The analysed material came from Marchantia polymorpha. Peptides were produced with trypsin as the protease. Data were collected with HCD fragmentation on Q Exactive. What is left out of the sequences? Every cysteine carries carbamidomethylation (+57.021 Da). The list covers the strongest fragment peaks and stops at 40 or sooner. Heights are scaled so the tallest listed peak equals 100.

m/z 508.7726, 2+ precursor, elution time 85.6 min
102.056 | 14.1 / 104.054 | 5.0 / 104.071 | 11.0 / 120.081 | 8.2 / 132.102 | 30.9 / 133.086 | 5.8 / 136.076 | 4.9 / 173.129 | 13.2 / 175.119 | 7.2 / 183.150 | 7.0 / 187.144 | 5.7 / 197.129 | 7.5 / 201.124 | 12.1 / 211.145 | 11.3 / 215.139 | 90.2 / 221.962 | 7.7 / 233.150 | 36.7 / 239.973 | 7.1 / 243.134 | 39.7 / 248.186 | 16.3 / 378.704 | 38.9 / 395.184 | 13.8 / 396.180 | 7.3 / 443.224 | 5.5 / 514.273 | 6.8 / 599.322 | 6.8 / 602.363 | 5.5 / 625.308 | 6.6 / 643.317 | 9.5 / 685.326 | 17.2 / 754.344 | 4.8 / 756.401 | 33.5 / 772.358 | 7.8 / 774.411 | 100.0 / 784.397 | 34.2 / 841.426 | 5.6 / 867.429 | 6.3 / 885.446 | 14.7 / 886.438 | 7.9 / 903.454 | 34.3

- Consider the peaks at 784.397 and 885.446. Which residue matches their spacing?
  With a residue mass of 101.048, threonine (T) matches the gap of 101.049.

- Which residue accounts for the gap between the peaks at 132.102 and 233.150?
  gap=101.048; residue=threonine (T); residue mass=101.048

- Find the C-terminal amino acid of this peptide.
  Leucine or isoleucine [L/I].

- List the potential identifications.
  LEGDRNVTL
Posterior probability: 0.99

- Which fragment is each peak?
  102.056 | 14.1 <E immonium> / 104.054 | 5.0 <n/a> / 104.071 | 11.0 <n/a> / 120.081 | 8.2 <n/a> / 132.102 | 30.9 <y_1> / 133.086 | 5.8 <n/a> / 136.076 | 4.9 <n/a> / 173.129 | 13.2 <internal VT-CO> / 175.119 | 7.2 <n/a> / 183.150 | 7.0 <n/a> / 187.144 | 5.7 <n/a> / 197.129 | 7.5 <n/a> / 201.124 | 12.1 <internal VT> / 211.145 | 11.3 <n/a> / 215.139 | 90.2 <a_2> / 221.962 | 7.7 <n/a> / 233.150 | 36.7 <y_2> / 239.973 | 7.1 <n/a> / 243.134 | 39.7 <b_2> / 248.186 | 16.3 <n/a> / 378.704 | 38.9 <y_7-H2O++> / 395.184 | 13.8 <n/a> / 396.180 | 7.3 <n/a> / 443.224 | 5.5 <b_8++> / 514.273 | 6.8 <n/a> / 599.322 | 6.8 <n/a> / 602.363 | 5.5 <y_5> / 625.308 | 6.6 <n/a> / 643.317 | 9.5 <n/a> / 685.326 | 17.2 <b_6> / 754.344 | 4.8 <n/a> / 756.401 | 33.5 <y_7-H2O> / 772.358 | 7.8 <n/a> / 774.411 | 100.0 <y_7> / 784.397 | 34.2 <b_7> / 841.426 | 5.6 <n/a> / 867.429 | 6.3 <b_8-H2O> / 885.446 | 14.7 <b_8> / 886.438 | 7.9 <n/a> / 903.454 | 34.3 <y_8>

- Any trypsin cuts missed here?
  Yes, 1: after R5.

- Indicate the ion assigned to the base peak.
  It is y_7 at m/z 774.411: the last 7 residues (GDRNVTL), charge 1+.